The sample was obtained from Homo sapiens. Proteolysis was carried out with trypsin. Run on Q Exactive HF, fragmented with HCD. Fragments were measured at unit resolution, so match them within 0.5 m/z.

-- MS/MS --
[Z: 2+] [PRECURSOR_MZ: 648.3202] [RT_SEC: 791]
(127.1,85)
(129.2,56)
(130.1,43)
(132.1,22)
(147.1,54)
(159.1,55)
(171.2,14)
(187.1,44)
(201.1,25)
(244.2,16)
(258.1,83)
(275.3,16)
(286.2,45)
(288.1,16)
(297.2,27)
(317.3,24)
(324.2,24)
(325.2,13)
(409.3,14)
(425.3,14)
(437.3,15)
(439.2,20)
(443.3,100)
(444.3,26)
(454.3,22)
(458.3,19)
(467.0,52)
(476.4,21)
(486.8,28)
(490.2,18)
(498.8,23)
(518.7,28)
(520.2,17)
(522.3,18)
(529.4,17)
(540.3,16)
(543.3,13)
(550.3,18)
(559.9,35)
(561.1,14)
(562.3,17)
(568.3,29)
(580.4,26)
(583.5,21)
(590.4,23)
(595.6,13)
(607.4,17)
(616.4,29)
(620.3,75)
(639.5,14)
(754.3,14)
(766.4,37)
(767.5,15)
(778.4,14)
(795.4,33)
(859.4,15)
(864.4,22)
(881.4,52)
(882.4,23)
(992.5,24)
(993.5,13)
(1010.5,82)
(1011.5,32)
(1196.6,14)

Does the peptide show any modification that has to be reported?
None to report.

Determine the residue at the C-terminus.
K, that is, lysine.

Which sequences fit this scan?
{"VWEDGEHPAKK": 0.99}

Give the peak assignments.
ion	m/z
y_1-H2O	129.2
y_1	147.1
Imm-W	159.1
a_2	258.1
y_2	275.3
b_2	286.2
y_4-H2O	425.3
y_4	443.3
y_4 M+1	444.3
y_5	580.4
precursor-H2O 2+	639.5
y_7	766.4
y_7 M+1	767.5
y_8-NH3	864.4
y_8	881.4
y_8 M+1	882.4
y_9-H2O	992.5
y_9	1010.5
y_9 M+1	1011.5
y_10	1196.6